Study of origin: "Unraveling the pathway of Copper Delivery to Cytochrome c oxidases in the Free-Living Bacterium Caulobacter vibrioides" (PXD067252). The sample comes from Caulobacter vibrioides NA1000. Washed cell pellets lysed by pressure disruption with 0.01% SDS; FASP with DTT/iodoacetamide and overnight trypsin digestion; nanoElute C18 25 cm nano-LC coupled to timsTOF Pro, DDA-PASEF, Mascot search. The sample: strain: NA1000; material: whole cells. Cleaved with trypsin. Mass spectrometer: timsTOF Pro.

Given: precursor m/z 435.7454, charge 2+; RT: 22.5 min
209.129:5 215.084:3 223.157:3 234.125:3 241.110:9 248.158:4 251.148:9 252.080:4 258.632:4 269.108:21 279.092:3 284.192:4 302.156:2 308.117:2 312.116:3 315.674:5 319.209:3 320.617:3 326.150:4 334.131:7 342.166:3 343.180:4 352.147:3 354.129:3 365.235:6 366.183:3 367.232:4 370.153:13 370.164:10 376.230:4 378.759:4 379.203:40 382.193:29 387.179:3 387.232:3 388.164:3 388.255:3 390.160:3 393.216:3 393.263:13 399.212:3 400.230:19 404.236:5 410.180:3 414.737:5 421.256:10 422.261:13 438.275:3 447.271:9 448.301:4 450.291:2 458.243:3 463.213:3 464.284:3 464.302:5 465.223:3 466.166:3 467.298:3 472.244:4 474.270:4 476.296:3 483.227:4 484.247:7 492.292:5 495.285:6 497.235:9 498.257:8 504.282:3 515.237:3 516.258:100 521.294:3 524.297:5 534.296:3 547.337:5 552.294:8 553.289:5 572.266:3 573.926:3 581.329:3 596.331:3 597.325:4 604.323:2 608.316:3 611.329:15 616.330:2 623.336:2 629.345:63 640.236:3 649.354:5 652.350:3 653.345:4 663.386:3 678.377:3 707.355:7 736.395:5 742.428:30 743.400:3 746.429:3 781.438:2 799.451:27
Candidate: AGLLHMTK
Reliability: 99%
Other candidates: none in contention
Molecular formula: C38H67N11O10S; Theoretical neutral mass: 869.4793 Da; Mass error: -3.5 ppm; Matched intensity: 56%; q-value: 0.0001; Source protein: D-xylose 1-dehydrogenase (CCNA_01642, A0A0H3C8G0); Location: 167-174; Species: Caulobacter vibrioides; Neutral mass: 869.476 Da; Residues whose order the peaks leave open: T7-K8
Peak annotations: 248.16 = y2, 379.20 = y3, 516.26 = y4, 258.63 = y4^2, 629.35 = y5, 742.43 = y6, 799.45 = y7, 400.23 = y7^2, 492.29 = b5, 623.34 = b6, 498.26 = y4-H2O, 611.33 = y5-H2O, 781.44 = y7-H2O, 223.16 = internal LH-CO, 241.11 = internal HM-CO, 251.15 = internal LH, 269.11 = internal HM, 352.15 = internal HMT-H2O, 370.15 = internal HMT, 382.19 = internal LHM, 421.26 = internal GLLH